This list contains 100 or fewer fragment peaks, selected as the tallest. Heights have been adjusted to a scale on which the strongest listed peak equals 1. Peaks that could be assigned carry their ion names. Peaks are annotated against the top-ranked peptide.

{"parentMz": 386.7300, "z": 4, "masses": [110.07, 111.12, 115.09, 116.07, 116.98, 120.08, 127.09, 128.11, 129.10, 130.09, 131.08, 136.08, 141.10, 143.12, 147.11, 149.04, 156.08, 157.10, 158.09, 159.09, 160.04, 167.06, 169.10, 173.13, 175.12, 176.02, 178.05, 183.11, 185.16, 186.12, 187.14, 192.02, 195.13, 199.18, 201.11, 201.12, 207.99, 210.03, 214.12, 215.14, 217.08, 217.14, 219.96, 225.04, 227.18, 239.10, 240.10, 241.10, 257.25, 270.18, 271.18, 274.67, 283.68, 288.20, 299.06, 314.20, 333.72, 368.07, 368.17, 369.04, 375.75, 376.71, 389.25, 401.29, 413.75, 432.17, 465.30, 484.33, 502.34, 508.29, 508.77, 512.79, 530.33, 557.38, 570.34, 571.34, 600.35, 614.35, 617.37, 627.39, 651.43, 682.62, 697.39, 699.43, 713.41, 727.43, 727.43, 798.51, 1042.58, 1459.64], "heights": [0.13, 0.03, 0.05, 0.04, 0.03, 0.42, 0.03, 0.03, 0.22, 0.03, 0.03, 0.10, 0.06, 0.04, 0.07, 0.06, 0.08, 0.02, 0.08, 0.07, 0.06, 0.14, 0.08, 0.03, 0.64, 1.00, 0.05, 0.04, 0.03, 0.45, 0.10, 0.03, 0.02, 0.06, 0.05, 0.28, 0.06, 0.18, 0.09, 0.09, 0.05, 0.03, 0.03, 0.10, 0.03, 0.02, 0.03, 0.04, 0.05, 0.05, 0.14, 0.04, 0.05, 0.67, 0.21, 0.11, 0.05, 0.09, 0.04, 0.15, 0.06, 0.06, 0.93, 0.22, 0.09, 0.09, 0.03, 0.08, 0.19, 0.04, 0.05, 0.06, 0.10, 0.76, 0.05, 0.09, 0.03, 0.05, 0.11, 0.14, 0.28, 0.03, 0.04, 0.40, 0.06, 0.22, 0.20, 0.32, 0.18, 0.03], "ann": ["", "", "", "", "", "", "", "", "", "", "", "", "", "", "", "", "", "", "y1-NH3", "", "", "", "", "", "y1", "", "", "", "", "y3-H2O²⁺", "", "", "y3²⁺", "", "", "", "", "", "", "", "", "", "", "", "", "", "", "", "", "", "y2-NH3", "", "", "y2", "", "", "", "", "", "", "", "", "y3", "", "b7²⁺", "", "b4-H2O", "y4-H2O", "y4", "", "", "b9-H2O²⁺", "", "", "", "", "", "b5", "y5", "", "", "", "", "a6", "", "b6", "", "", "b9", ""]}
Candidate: RKPTMLVTDLTLR
Estimated probability: 0.98
Molecular formula: C67H122N20O19S | Cleavages seen: 8 of 12 | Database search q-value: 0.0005 | Observed mass: 1542.891 Da

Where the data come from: Biological source: Enterobacter cloacae. Recorded for this sample: strain: ATCC 23355; material: cell lysate; extract: streptavidin enrichment of click-labelled proteins. Enzyme used for proteolysis: trypsin. The experiment used Q Exactive Plus as its mass spectrometer. Where isotope peaks gave a fragment's charge, it was converted to its singly charged m/z.